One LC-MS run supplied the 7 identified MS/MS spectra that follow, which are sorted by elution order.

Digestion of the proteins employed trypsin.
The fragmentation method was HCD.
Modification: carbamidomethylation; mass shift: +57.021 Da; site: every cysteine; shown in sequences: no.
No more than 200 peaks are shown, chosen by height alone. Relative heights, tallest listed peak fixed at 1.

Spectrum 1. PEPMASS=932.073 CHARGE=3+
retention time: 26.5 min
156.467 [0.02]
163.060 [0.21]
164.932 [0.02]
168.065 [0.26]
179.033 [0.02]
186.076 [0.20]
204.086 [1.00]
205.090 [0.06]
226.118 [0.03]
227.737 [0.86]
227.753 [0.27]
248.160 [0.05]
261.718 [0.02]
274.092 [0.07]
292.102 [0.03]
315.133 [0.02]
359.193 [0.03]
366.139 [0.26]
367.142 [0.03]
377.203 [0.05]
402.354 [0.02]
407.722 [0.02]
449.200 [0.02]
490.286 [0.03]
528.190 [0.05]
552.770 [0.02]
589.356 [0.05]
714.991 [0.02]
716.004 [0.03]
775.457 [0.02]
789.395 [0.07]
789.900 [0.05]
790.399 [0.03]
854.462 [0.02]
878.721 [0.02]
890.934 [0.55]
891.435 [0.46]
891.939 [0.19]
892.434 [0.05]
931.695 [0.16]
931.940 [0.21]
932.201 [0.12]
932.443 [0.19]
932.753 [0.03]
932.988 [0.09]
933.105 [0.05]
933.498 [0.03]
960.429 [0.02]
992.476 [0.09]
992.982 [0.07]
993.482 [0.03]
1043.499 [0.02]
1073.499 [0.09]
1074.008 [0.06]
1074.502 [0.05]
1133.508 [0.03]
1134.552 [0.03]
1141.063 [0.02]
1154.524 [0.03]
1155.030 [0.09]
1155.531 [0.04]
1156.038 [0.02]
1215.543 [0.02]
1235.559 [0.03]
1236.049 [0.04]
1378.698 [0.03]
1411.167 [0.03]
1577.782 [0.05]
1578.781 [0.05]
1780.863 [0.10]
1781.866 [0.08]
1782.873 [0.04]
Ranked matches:
- VGMDGTNQSVVIETK carrying about 1216 Da of N-glycan of unsettled composition, 90%
Peak annotations:
y2 248.160
y3 377.203
y4 490.286
y5 589.356
y7 775.457
y3-H2O 359.193
ox HexNAc-2H2O 168.065
ox HexNAc-H2O 186.076
ox HexNAc 204.086
ox HexHexNAc 366.139
ox Hex2HexNAc 528.190
Y3+++ 716.004
Y0++ 789.395
Y1++ 890.934
Y2++ 992.476
Y3++ 1073.499
Y4++ 1154.524
Y5++ 1235.559
Y0 1577.782
Y1 1780.863
ox HexNAc iso1 205.090
ox HexHexNAc iso1 367.142
Y0++ iso1 789.900
Y0++ iso2 790.399
Y1++ iso1 891.435
Y1++ iso2 891.939
Y1++ iso3 892.434
Y2++ iso1 992.982
Y2++ iso2 993.482
Y3++ iso1 1074.008
Y3++ iso2 1074.502
Y0 iso1 1578.781
Y1 iso1 1781.866
Y1 iso2 1782.873

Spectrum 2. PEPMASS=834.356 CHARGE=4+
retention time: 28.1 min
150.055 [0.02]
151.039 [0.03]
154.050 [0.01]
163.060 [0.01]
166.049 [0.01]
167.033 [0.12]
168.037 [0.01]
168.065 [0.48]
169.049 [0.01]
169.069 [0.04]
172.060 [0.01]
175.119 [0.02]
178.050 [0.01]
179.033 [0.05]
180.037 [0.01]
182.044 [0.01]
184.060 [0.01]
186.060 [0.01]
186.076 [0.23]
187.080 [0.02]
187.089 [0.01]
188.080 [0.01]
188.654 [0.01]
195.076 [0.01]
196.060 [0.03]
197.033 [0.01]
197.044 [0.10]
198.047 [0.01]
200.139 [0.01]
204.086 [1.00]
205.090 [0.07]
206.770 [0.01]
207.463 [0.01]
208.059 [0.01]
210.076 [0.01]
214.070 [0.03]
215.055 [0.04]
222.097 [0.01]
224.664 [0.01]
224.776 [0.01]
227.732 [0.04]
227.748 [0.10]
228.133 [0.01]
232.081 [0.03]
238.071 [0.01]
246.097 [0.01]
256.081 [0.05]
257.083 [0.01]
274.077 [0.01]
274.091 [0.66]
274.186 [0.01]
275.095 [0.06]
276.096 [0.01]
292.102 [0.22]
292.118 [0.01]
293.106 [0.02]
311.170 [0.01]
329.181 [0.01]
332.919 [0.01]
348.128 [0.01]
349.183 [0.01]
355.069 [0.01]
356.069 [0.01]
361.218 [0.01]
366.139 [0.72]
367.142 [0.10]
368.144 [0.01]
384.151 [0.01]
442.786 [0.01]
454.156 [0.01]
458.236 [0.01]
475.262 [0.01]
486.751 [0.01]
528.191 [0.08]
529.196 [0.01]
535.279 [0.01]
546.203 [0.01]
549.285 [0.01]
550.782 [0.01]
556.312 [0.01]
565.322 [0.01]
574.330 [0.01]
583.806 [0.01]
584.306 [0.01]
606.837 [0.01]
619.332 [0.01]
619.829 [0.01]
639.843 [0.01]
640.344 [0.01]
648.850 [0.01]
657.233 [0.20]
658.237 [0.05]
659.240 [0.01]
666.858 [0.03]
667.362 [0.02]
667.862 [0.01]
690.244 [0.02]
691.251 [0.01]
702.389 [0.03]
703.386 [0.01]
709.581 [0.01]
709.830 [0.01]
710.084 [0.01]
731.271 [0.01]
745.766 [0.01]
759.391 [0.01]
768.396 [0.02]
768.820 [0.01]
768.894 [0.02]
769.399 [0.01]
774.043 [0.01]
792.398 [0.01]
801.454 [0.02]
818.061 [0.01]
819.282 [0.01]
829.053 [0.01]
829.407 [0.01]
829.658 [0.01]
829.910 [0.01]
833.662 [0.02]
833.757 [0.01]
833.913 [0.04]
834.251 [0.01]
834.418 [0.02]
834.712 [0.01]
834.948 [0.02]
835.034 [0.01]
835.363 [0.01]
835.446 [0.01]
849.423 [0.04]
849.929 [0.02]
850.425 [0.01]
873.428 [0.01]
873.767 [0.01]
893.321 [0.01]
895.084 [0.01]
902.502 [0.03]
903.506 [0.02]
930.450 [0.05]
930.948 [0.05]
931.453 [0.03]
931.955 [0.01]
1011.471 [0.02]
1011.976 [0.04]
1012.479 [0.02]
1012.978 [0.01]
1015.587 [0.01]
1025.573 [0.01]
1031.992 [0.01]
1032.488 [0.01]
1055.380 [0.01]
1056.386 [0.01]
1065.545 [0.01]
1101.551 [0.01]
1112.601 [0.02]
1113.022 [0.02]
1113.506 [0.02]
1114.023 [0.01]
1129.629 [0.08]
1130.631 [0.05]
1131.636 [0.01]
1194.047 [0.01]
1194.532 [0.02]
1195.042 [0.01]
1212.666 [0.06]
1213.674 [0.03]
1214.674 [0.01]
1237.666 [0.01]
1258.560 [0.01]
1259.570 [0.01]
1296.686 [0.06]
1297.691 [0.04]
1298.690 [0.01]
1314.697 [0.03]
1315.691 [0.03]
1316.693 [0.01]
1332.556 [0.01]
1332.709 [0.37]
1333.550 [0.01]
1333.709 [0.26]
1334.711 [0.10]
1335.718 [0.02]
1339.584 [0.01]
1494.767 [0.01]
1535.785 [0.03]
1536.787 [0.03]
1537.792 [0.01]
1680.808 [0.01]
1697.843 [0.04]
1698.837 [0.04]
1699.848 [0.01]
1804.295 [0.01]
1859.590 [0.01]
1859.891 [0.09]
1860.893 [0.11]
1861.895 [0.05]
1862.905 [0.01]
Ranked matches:
- N[+2204.7724]LTVQVNSVR, 90%
Chemical formula: C131H220N22O77
Matched intensity: 76%
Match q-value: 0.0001
Peak annotations:
y1 175.119
y3 361.218
y6 702.389
y7 801.454
y8 902.502
ox HexNAc-2H2O 168.065
ox HexNAc-H2O 186.076
ox HexNAc 204.086
ox NeuAc-H2O 274.091
ox NeuAc 292.102
ox HexHexNAc 366.139
ox Hex2HexNAc 528.191
ox HexHexNAcNeuAc 657.233
Y1++ 666.858
Y2++ 768.396
Y3++ 849.423
Y4++ 930.450
Y5++ 1011.471
Y0 1129.629
Y1 1332.709
Y2 1535.785
Y3 1697.843
Y4 1859.891
internal VQ-CO 200.139
internal VQ 228.133
internal TVQ-H2O 311.170
internal TVQ 329.181
ox HexNAc-2H2O iso1 169.069
ox HexNAc-H2O iso1 187.080
ox HexNAc-H2O iso2 188.080
ox HexNAc iso1 205.090
ox NeuAc-H2O iso1 275.095
ox NeuAc-H2O iso2 276.096
ox NeuAc iso1 293.106
ox HexHexNAc iso1 367.142
ox HexHexNAc iso2 368.144
ox Hex2HexNAc iso1 529.196
ox HexHexNAcNeuAc iso1 658.237
ox HexHexNAcNeuAc iso2 659.240
Y1++ iso1 667.362
Y1++ iso2 667.862
y6 iso1 703.386
Y2++ iso1 768.894
Y2++ iso2 769.399
Y3++ iso1 849.929
Y3++ iso2 850.425
y8 iso1 903.506
Y4++ iso1 930.948
Y4++ iso2 931.453
Y4++ iso3 931.955
Y5++ iso1 1011.976
Y5++ iso2 1012.479
Y5++ iso3 1012.978
Y0 iso1 1130.631
Y0 iso2 1131.636
Y1 iso1 1333.709
Y1 iso2 1334.711
Y1 iso3 1335.718
Y2 iso1 1536.787
Y2 iso2 1537.792
Y3 iso1 1698.837
Y3 iso2 1699.848
Y4 iso1 1860.893
Y4 iso2 1861.895
Y4 iso3 1862.905

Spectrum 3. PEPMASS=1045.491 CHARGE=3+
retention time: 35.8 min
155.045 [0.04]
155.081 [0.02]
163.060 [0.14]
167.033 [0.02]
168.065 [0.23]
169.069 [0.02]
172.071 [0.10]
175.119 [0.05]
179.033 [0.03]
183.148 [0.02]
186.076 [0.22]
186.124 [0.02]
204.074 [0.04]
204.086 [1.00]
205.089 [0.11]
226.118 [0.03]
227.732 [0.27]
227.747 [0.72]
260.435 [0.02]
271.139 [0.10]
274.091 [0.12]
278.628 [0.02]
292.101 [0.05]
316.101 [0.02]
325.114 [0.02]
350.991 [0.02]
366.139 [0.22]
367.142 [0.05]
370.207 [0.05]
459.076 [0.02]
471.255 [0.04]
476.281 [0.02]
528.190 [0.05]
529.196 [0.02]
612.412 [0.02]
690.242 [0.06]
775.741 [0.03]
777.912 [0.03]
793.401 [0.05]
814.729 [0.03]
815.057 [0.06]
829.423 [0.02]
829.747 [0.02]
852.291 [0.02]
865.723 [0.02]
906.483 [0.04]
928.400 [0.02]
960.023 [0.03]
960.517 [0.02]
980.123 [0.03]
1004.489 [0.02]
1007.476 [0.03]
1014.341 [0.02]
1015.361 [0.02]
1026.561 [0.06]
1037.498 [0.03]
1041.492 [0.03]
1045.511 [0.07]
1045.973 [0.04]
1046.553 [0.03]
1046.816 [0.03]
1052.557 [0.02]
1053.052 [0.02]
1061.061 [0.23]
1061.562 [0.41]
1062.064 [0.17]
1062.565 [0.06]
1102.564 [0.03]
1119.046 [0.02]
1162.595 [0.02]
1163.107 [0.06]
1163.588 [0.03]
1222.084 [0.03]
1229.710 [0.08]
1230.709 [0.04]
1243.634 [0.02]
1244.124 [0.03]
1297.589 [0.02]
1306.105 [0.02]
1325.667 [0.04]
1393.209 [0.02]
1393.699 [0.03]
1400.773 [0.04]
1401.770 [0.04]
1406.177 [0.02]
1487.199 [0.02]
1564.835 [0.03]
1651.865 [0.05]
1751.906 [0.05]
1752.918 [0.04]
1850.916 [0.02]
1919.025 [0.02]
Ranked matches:
- GNVVTSYGNPILLNSTIR carrying about 1216 Da of N-glycan of unsettled composition, 90%
Peak annotations:
y1 175.119
y4 476.281
b2 172.071
b3 271.139
b4 370.207
b5 471.255
y3-H2O++ 186.124
b2-NH3 155.045
ox HexNAc-2H2O 168.065
ox HexNAc-H2O 186.076
ox HexNAc 204.086
ox HexHexNAc 366.139
ox Hex2HexNAc 528.190
Y3+++ 829.423
Y1++ 1061.061
Y2++ 1162.595
Y3++ 1243.634
ox HexNAc-2H2O iso1 169.069
ox HexNAc iso1 205.089
ox HexHexNAc iso1 367.142
ox Hex2HexNAc iso1 529.196
Y1++ iso1 1061.562
Y1++ iso2 1062.064
Y1++ iso3 1062.565
Y2++ iso1 1163.107

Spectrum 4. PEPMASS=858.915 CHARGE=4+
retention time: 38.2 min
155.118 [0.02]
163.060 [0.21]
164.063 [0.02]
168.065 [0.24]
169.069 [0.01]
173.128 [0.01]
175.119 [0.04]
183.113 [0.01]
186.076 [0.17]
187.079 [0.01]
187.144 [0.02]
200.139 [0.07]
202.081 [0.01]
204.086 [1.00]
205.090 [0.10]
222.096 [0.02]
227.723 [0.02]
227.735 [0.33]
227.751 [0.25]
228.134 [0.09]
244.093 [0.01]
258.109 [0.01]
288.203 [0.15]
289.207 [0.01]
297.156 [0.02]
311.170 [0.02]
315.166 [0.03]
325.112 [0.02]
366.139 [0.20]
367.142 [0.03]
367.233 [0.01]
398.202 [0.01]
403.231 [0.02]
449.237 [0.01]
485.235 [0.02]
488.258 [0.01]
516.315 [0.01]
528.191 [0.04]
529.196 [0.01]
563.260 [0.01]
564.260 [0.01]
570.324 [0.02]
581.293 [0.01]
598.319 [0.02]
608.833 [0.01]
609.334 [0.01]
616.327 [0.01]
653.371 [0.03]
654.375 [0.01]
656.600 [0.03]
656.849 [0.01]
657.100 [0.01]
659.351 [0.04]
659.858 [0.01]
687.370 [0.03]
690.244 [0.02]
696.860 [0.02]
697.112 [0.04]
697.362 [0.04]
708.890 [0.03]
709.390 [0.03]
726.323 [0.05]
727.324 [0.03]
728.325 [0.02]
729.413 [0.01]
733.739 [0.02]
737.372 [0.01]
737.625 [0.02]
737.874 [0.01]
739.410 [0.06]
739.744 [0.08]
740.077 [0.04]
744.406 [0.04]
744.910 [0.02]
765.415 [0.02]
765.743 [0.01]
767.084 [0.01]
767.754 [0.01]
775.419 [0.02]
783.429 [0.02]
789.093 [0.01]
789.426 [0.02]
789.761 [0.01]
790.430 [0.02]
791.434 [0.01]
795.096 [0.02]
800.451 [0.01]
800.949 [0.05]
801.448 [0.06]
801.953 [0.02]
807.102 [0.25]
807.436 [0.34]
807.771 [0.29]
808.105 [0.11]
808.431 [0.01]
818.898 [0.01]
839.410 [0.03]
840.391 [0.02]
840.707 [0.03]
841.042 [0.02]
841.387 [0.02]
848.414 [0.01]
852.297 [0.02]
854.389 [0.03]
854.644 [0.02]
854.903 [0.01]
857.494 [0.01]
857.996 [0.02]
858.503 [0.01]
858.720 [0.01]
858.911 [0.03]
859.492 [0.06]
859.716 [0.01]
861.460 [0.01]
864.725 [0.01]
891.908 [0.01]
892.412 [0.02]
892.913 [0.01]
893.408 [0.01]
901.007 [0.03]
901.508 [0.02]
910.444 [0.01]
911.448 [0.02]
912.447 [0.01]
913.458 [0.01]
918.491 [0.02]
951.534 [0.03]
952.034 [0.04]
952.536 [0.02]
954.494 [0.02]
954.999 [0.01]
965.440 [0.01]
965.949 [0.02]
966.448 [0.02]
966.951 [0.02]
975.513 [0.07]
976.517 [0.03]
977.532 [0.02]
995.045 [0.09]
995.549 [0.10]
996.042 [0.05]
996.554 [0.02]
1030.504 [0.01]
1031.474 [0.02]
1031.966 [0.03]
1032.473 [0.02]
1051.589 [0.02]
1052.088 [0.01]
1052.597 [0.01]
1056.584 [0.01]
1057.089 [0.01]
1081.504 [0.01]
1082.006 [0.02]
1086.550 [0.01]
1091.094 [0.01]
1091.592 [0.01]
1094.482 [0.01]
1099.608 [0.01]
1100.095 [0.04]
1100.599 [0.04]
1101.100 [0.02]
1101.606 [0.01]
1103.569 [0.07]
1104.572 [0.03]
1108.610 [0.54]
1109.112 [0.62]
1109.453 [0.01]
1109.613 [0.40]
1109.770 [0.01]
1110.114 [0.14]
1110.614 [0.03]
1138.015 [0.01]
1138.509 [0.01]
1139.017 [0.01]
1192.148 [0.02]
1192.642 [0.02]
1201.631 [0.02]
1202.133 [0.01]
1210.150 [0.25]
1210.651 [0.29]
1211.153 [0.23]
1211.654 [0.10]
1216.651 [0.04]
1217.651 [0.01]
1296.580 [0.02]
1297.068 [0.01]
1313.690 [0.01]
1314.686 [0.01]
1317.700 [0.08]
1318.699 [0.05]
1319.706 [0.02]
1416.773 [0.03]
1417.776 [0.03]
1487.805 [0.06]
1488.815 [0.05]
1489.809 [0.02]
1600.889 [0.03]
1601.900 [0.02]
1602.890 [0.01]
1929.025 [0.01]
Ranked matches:
- N[+1216.4229]LSTSIIAVTIQGGAHHLDLR, 90%
Chemical formula: C142H238N32O65
Matched intensity: 74%
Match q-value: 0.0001
Peak annotations:
y1 175.119
y2 288.203
y3 403.231
y5 653.371
y8 918.491
y9 975.513
y9++ 488.258
y10 1103.569
y11 1216.651
y12 1317.700
y12++ 659.351
y13 1416.773
y13++ 708.890
y14 1487.805
y14++ 744.406
y15 1600.889
y15++ 800.949
y17++ 901.007
y18++ 951.534
y19++ 995.045
y20++ 1051.589
b2 228.134
b3 315.166
b6 616.327
b8 800.451
b19 1929.025
y10-NH3 1086.550
b3-H2O 297.156
b5-H2O 485.235
b6-H2O 598.319
b8-NH3 783.429
a2 200.139
ox HexNAc-2H2O 168.065
ox HexNAc-H2O 186.076
ox HexNAc 204.086
ox HexHexNAc 366.139
ox Hex2HexNAc 528.191
Y3++++ 696.860
Y0+++ 739.410
Y1+++ 807.102
Y0++ 1108.610
Y1++ 1210.150
parent++++ 858.911
ox HexNAc-2H2O iso1 169.069
ox HexNAc-H2O iso1 187.079
ox HexNAc iso1 205.090
y2 iso1 289.207
ox HexHexNAc iso1 367.142
ox Hex2HexNAc iso1 529.196
y5 iso1 654.375
y12++ iso1 659.858
Y3++++ iso1 697.112
Y3++++ iso2 697.362
y13++ iso1 709.390
Y0+++ iso1 739.744
Y0+++ iso2 740.077
y14++ iso1 744.910
y15++ iso1 801.448
y15++ iso2 801.953
Y1+++ iso1 807.436
Y1+++ iso2 807.771
Y1+++ iso3 808.105
y17++ iso1 901.508
y18++ iso1 952.034
y18++ iso2 952.536
y9 iso1 976.517
y19++ iso1 995.549
y19++ iso2 996.042
y20++ iso1 1052.088
y20++ iso2 1052.597
y10 iso1 1104.572
Y0++ iso1 1109.112
Y0++ iso2 1109.613
Y0++ iso3 1110.114
Y1++ iso1 1210.651
Y1++ iso2 1211.153
Y1++ iso3 1211.654
y11 iso1 1217.651
y12 iso1 1318.699
y12 iso2 1319.706
y13 iso1 1417.776
y14 iso1 1488.815
y14 iso2 1489.809
y15 iso1 1601.900
y15 iso2 1602.890

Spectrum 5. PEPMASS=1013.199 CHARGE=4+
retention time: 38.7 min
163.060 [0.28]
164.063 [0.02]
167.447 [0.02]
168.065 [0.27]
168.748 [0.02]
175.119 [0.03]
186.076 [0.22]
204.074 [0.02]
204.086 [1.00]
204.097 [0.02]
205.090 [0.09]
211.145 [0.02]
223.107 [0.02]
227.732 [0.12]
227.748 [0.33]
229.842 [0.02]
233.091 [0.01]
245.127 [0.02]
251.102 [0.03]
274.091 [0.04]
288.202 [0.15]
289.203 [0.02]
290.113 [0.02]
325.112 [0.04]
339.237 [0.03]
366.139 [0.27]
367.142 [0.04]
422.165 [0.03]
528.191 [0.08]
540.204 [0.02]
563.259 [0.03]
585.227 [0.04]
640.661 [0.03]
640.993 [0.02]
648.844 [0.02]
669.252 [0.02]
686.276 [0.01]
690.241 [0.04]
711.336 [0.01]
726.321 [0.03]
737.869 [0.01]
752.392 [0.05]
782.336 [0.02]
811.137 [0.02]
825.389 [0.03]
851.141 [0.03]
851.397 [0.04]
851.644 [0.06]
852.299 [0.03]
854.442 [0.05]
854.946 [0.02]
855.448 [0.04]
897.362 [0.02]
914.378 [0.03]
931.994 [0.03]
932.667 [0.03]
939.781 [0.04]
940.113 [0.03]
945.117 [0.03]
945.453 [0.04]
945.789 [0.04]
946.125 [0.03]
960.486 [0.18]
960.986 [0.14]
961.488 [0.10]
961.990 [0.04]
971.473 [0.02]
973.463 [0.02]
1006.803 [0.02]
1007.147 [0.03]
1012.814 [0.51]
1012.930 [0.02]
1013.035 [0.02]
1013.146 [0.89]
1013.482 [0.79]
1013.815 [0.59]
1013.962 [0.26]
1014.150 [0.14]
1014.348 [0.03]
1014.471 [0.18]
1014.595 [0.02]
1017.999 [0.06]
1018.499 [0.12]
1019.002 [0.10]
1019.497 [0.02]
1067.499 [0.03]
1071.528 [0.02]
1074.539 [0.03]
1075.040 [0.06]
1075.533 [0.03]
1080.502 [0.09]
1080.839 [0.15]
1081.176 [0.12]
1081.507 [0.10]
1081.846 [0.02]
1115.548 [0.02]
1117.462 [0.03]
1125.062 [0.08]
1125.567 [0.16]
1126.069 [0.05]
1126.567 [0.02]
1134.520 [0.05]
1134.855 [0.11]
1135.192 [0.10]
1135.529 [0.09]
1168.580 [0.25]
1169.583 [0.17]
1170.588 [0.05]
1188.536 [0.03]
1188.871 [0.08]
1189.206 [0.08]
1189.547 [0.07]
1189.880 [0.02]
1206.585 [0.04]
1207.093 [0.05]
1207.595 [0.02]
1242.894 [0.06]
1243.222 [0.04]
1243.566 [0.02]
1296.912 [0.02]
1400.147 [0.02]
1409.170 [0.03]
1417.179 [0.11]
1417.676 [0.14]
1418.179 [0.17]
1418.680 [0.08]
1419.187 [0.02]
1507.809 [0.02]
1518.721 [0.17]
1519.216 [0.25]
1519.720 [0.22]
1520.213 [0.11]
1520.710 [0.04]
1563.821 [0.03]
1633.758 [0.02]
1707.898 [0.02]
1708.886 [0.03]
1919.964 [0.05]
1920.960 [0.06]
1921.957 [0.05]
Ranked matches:
- YSGN[+1216.4229]YTIDPDGSGPLKPFVVYCDIR, 90%
Chemical formula: C174H265N33O75S
Matched intensity: 58%
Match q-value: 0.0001
Peak annotations:
y1 175.119
y2 288.202
y4 563.259
y5 726.321
y6 825.389
y8 1071.528
y9 1168.580
y10++ 648.844
y13 1563.821
y15 1707.898
y15++ 854.442
y17 1919.964
y17++ 960.486
y17+++ 640.661
y18++ 1017.999
y19++ 1074.539
y20++ 1125.062
y21++ 1206.585
b2 251.102
b4 422.165
b5 585.227
b6 686.276
b8 914.378
b2-H2O 233.091
b3-H2O 290.113
b6-NH3 669.252
b7-NH3 782.336
b8-NH3 897.362
a2 223.107
ox HexNAc-2H2O 168.065
ox HexNAc-H2O 186.076
ox HexNAc 204.086
ox HexHexNAc 366.139
ox Hex2HexNAc 528.191
Y3++++ 851.141
Y0+++ 945.117
Y2+++ 1080.502
Y3+++ 1134.520
Y4+++ 1188.536
Y0++ 1417.179
Y1++ 1518.721
internal PL 211.145
internal PF 245.127
internal PLK 339.237
ox HexNAc iso1 205.090
y2 iso1 289.203
ox HexHexNAc iso1 367.142
y17+++ iso1 640.993
Y3++++ iso1 851.397
Y3++++ iso2 851.644
y15++ iso1 854.946
y15++ iso2 855.448
Y0+++ iso1 945.453
Y0+++ iso2 945.789
Y0+++ iso3 946.125
y17++ iso1 960.986
y17++ iso2 961.488
y17++ iso3 961.990
y18++ iso1 1018.499
y18++ iso2 1019.002
y18++ iso3 1019.497
y19++ iso1 1075.040
y19++ iso2 1075.533
Y2+++ iso1 1080.839
Y2+++ iso2 1081.176
Y2+++ iso3 1081.507
y20++ iso1 1125.567
y20++ iso2 1126.069
y20++ iso3 1126.567
Y3+++ iso1 1134.855
Y3+++ iso2 1135.192
Y3+++ iso3 1135.529
y9 iso1 1169.583
y9 iso2 1170.588
Y4+++ iso1 1188.871
Y4+++ iso2 1189.206
Y4+++ iso3 1189.547
y21++ iso1 1207.093
y21++ iso2 1207.595
Y0++ iso1 1417.676
Y0++ iso2 1418.179
Y0++ iso3 1418.680
Y1++ iso1 1519.216
Y1++ iso2 1519.720
Y1++ iso3 1520.213
y17 iso1 1920.960
y17 iso2 1921.957

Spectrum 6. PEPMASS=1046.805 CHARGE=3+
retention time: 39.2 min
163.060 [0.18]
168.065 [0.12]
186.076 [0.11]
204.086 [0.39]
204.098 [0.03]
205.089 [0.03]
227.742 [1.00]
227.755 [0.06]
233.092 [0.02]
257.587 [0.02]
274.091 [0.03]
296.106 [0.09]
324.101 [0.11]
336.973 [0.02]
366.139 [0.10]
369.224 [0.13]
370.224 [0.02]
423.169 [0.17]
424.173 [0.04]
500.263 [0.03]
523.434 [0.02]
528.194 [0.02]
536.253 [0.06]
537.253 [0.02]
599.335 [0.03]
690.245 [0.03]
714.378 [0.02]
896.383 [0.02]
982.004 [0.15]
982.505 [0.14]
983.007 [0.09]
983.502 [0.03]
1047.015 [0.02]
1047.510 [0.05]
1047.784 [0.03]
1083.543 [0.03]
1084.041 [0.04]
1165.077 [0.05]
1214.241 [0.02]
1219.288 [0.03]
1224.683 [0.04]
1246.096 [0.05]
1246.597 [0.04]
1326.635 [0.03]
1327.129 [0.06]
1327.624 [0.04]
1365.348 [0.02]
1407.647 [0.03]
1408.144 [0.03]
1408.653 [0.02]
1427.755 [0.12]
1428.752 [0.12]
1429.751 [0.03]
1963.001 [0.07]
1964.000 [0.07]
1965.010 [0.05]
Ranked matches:
- CYVIPLN[+1378.4757]TSIVMPPR, 90%
Chemical formula: C131H216N22O61S2
Matched intensity: 50%
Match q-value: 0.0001
Peak annotations:
y3 369.224
y4 500.263
y5 599.335
y11 1224.683
b2 324.101
b3 423.169
b4 536.253
a2 296.106
ox HexNAc-2H2O 168.065
ox HexNAc-H2O 186.076
ox HexNAc 204.086
ox HexHexNAc 366.139
ox Hex2HexNAc 528.194
Y1++ 982.004
Y2++ 1083.543
Y1 1963.001
ox HexNAc iso1 205.089
y3 iso1 370.224
b3 iso1 424.173
b4 iso1 537.253
Y1++ iso1 982.505
Y1++ iso2 983.007
Y1++ iso3 983.502
Y2++ iso1 1084.041
Y1 iso1 1964.000
Y1 iso2 1965.010

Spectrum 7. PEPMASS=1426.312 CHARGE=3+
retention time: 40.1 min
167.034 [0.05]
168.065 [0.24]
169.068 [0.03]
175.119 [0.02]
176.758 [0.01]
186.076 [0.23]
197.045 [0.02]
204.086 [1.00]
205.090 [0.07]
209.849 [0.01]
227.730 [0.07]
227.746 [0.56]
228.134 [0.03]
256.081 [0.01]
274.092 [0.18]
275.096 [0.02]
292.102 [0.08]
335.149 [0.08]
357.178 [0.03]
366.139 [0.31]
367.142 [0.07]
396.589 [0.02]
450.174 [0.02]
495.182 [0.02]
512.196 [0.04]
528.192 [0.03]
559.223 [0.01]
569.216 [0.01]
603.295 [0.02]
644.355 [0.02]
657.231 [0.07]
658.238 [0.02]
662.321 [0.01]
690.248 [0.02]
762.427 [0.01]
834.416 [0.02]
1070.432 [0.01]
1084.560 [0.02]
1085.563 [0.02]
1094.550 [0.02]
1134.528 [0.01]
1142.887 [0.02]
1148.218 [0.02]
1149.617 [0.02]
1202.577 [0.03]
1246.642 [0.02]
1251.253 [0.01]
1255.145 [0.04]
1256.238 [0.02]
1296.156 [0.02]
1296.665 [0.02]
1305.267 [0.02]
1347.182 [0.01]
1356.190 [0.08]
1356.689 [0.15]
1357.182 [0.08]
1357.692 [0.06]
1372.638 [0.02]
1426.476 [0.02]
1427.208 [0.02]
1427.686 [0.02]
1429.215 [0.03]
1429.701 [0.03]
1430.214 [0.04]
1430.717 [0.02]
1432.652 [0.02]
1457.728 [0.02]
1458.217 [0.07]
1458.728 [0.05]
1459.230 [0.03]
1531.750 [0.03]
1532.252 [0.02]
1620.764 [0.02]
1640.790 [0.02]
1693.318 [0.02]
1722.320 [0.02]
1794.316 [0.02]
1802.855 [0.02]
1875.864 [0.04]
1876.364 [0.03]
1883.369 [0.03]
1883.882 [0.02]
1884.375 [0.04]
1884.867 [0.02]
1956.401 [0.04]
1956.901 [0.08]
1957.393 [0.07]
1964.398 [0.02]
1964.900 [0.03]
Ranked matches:
- VQEVLNGTEVNLQHLTALVDCR, glycosylated (about 1769 Da of glycan, composition uncertain), 90%
Peak annotations:
y1 175.119
y2 335.149
y3 450.174
y7 834.416
y9 1084.560
b2 228.134
b3 357.178
ox HexNAc-2H2O 168.065
ox HexNAc-H2O 186.076
ox HexNAc 204.086
ox HexHexNAc 366.139
ox HexHexNAcFuc 512.196
ox Hex2HexNAc 528.192
Y1++ 1356.190
Y1+Fuc++ 1429.215
Y2++ 1457.728
ox HexNAc-2H2O iso1 169.068
ox HexNAc iso1 205.090
ox HexHexNAc iso1 367.142
y9 iso1 1085.563
Y1++ iso1 1356.689
Y1++ iso2 1357.182
Y1++ iso3 1357.692